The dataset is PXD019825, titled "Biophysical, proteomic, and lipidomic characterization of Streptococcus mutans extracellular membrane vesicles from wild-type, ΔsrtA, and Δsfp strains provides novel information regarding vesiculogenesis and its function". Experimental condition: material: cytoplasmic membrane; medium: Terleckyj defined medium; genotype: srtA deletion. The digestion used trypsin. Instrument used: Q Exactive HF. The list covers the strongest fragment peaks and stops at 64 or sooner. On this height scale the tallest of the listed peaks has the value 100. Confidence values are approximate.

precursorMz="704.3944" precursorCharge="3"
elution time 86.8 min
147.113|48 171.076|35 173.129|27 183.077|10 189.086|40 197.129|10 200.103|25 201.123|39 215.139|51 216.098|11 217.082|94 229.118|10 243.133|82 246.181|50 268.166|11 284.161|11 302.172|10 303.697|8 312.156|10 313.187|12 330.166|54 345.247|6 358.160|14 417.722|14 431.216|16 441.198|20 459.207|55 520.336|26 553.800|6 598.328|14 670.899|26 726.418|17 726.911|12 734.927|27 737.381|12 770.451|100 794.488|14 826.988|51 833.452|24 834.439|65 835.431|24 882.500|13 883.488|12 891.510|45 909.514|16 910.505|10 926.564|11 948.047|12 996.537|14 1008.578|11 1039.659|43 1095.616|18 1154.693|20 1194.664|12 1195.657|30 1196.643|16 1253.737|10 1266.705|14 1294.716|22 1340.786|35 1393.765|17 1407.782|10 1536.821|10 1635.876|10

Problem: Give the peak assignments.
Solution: {"y1 +K": 147.11, "y2 +V": 246.18, "y3 +V": 345.25, "y3^2+": 173.13, "y9": 1039.66, "y9^2+": 520.34, "y10 +D": 1154.69, "y12 +SV": 1340.79, "y12^2+": 670.90, "y13^2+ +Q": 734.93, "y14^2+ +A": 770.45, "y15^2+ +I": 826.99, "y16^2+ +E": 891.51, "y17^2+ +I": 948.05, "b2 +TD": 217.08, "b3 +I": 330.17, "b4 +E": 459.21, "y13-17^2+": 726.42, "y16-18^2+": 882.50, "b3-18": 312.16, "b4-18": 441.20, "a2": 189.09, "a3": 302.17, "a4": 431.22, "int. IT-18": 197.13, "int. AQ": 200.10, "int. DI-28": 201.12, "int. IT": 215.14, "int. QS": 216.10, "int. DI": 229.12, "int. IE": 243.13, "int. IAQ": 313.19, "int. DIE": 358.16}

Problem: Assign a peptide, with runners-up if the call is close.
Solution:
- TDIEIAQSVDLRPITNVVK (confident)